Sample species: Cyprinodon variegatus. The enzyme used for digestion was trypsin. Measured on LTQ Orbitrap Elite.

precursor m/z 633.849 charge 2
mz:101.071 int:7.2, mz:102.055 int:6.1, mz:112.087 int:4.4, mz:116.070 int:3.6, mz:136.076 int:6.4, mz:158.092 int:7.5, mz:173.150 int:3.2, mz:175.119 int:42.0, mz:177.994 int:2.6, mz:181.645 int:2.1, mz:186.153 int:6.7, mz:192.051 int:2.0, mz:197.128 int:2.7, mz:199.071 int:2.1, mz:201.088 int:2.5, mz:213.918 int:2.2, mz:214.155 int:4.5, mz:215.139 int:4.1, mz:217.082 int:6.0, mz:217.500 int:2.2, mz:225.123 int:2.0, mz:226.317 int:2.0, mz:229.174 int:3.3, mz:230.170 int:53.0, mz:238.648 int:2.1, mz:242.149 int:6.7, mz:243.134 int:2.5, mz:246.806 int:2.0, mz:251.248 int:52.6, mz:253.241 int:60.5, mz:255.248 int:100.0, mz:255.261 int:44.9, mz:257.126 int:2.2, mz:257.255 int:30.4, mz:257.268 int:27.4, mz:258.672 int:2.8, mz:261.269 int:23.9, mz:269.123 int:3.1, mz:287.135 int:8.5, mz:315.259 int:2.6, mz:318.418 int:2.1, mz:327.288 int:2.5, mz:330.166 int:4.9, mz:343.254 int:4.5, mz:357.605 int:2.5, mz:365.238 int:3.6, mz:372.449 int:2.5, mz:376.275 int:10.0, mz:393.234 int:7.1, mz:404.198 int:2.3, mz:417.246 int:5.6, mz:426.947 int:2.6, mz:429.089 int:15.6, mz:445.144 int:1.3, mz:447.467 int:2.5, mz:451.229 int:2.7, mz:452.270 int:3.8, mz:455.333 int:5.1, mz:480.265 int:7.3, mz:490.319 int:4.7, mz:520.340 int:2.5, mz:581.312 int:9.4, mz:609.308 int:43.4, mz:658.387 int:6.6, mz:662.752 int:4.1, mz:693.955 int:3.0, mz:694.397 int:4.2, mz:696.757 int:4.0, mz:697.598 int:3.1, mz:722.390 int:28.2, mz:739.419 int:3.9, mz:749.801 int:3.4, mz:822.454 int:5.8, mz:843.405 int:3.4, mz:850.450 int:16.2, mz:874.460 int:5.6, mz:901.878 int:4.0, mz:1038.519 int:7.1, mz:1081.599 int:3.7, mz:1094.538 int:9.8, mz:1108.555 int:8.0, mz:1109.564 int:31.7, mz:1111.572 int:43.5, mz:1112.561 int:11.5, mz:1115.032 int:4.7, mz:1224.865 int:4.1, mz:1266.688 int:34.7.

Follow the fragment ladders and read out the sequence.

Since the precursor at m/z 633.849 has charge 2+, its neutral mass is 1265.683 Da.

y ladder from the C-terminus, baseline water + proton = 19.018:
y1 175.119: +156.101 = R
y3 417.246: +242.127 = possibly E + L/I
y5 658.387: +241.141 = possibly L/I + Q
y7 874.460: +216.073 = possibly D + T, or E + S
Delta mass, final y ion to intact peptide (MH+): 392.23 = Y with the terminal +229.16

b-ion ladder, read starting at the N-terminus, from a single proton (1.007):
b1 393.234: +392.227 = Y with the terminal +229.16
b2 480.265: +87.031 = S
b3 609.308: +129.043 = E
b4 722.390: +113.082 = L/I
b5 850.450: +128.060 = Q
From the last b ion up to MH+ less water: 398.23 = a gap of unknown composition

That gives (tmt)-YSELQ(242.127 Da)R; these steps do not settle the rest. L stands for leucine or isoleucine, which have the same mass.

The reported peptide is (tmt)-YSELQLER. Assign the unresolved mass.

242.127: LE, 242.127 by calculation
Peptide mass: 1265.682 Da (calculated).

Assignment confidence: good
Fragment annotation: 230.170 is tag ion; 609.308 is b3; 175.119 is y1; 1266.688 is p; 722.390 is b4; 850.450 is b5; 581.312 is a3; 287.135 is y2-NH3; 158.092 is y1-NH3; 480.265 is b2; 101.071 is immonium Q; 393.234 is b1; 658.387 is y5; 136.076 is immonium Y; 102.055 is immonium E; 822.454 is a5; 417.246 is y3; 874.460 is y7; 330.166 is int. SEL; 112.087 is immonium R-NH3; 694.397 is a4; 452.270 is a2; 365.238 is a1